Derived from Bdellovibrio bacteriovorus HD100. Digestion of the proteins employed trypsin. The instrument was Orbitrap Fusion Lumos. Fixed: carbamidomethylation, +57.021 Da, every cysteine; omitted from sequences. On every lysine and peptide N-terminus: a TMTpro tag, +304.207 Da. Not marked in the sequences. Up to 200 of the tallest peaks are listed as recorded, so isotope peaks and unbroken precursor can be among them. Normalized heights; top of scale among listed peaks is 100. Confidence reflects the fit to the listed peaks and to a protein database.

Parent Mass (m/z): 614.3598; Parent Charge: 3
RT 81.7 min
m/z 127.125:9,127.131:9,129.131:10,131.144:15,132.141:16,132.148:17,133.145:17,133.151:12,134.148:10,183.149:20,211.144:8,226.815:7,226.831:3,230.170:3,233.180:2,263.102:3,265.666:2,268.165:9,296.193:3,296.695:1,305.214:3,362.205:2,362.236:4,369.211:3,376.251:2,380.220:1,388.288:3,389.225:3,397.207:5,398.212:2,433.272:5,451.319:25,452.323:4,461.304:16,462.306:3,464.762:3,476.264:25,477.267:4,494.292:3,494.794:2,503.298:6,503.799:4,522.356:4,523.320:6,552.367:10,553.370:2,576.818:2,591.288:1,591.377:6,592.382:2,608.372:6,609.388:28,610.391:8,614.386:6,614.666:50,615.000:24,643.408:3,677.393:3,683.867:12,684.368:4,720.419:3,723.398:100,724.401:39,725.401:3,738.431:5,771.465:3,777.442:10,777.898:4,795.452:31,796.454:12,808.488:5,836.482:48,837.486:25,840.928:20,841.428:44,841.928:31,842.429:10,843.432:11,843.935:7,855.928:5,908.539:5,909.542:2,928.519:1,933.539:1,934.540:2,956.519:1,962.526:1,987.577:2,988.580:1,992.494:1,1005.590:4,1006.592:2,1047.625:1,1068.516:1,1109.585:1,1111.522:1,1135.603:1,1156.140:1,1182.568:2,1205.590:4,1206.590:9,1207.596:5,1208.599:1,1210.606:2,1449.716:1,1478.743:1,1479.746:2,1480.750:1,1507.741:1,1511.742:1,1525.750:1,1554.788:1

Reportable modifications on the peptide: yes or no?
Modifications to report: none.

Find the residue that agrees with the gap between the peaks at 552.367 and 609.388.
The difference is 57.021, which corresponds to glycine (G), residue mass 57.021.

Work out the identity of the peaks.
tag reporter	127.13
tag reporter	127.13
tag reporter	129.13
tag reporter	131.14
tag reporter	132.14
tag reporter	132.15
tag reporter	133.15
tag reporter	133.15
tag reporter	134.15
int IP-CO	183.15
int IP	211.14
int FD	263.10
int PIG	268.17
y3-H2O^2	296.19
y3-H2O^2 iso1	296.70
cleaved tag	305.21
b1	362.24
y5-H2O^2	389.23
int PIGE	397.21
int PIGE iso1	398.21
y1	451.32
y1 iso1	452.32
b2	461.30
b2 iso1	462.31
y7-H2O^2	494.29
y7-H2O^2 iso1	494.79
y7^2	503.30
y7^2 iso1	503.80
y2	552.37
y2 iso1	553.37
y3-H2O	591.38
y3-H2O iso1	592.38
b3	608.37
y3	609.39
y3 iso1	610.39
y4-H2O	720.42
b4	723.40
b4 iso1	724.40
b4 iso2	725.40
y4	738.43
y5-H2O	777.44
y5	795.45
y5 iso1	796.45
a5	808.49
b5	836.48
b5 iso1	837.49
y6	908.54
y6 iso1	909.54
b6	933.54
b6 iso1	934.54
y7-H2O	987.58
y7-H2O iso1	988.58
y7	1005.59
y7 iso1	1006.59

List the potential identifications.
GVFDIPIGEGTK
Match confidence: almost certain